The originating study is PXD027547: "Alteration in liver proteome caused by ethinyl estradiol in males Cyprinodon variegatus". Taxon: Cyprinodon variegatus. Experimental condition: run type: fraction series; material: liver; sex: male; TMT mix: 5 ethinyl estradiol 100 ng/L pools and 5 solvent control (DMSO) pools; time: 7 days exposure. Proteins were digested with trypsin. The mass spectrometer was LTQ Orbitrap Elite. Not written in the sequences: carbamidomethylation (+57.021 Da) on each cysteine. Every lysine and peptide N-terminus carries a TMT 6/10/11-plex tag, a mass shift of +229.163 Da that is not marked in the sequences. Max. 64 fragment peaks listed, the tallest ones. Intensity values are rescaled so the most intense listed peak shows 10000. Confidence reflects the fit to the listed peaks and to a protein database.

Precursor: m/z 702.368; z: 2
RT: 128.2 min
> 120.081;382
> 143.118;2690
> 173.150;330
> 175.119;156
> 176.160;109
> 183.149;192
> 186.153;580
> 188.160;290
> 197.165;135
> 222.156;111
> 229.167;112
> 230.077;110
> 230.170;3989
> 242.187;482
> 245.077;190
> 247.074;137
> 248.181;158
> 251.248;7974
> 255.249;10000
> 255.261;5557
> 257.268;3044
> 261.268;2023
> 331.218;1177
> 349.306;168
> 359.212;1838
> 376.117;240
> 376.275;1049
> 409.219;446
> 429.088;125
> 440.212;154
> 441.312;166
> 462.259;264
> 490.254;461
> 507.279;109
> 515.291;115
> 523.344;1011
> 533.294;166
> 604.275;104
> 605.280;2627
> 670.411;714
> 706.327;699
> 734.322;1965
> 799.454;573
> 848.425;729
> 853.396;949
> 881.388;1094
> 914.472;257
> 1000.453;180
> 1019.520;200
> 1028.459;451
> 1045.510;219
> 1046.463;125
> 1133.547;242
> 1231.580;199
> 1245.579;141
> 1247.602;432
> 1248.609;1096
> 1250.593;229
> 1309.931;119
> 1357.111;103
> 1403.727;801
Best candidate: EMDEFFK
Match probability: 99%
Other candidates: -
PTMs: only the fixed ones | Theoretical neutral mass: 1402.7208 Da | Intensity explained: 34% | Bonds covered: 6 of 6 | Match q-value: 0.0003 | From protein: Sorbitol dehydrogenase (A0A3Q2EBA6) | Protein positions: 97-103 | Neutral mass: 1402.721 Da | Residues the ladder does not order: none
Explained peaks: 376.275 (y1), 523.344 (y2), 670.411 (y3), 799.454 (y4), 359.212 (b1), 490.254 (b2), 605.280 (b3), 734.322 (b4), 881.388 (b5), 1028.459 (b6), 331.218 (a1), 462.259 (a2), 706.327 (a4), 853.396 (a5), 1403.727 (prec), 376.117 (int(MDE)), 120.081 (imm F), 230.170 (intact tag)